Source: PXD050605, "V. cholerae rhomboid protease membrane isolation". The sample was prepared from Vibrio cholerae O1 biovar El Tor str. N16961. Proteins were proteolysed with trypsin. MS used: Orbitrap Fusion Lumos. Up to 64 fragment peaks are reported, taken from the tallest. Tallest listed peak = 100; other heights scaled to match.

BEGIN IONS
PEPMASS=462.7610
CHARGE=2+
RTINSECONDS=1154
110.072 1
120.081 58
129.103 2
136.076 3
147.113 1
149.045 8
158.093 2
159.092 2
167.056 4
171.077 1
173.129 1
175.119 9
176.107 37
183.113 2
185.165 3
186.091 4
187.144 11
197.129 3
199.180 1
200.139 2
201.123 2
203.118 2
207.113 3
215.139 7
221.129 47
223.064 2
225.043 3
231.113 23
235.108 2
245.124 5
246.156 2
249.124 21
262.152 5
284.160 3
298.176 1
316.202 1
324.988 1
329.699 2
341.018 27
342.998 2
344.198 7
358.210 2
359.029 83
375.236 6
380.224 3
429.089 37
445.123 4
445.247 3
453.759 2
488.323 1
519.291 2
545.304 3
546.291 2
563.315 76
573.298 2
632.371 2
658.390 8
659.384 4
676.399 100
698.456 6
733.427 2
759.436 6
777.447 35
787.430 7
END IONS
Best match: FTLTSISR 0.99
Calculated monoisotopic mass: 923.5076 Da
Intensity explained: 62%
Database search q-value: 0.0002
From protein: EAL domain-containing protein (VC_A1083, Q9KKM0)
Protein positions: 190-197
Protein's organism: Vibrio cholerae
Observed mass: 923.507 Da
Residues whose order the peaks leave open: T4-S5
Peak assignments: 676.399 = y(6), 563.315 = y(5), 120.081 = Imm-F, 221.129 = a(2), 777.447 = y(7), 231.113 = b(2)-H2O, 249.124 = b(2), 187.144 = TL-CO internal, 175.119 = y(1), 658.390 = y(6)-H2O, 344.198 = b(3)-H2O, 215.139 = TL internal, 375.236 = y(3), 759.436 = y(7)-H2O, 245.124 = y(2)-NH3, 262.152 = y(2), 545.304 = y(5)-H2O, 197.129 = TL-H2O internal, 380.224 = y(7)-H2O^2, 445.247 = b(4)-H2O, 546.291 = y(5)-NH3, 201.123 = SI internal, 329.699 = y(6)-H2O^2, 183.113 = SI-H2O internal, 158.093 = y(1)-NH3, 453.759 = parent-H2O^2, 358.210 = y(3)-NH3, 173.129 = SI-CO internal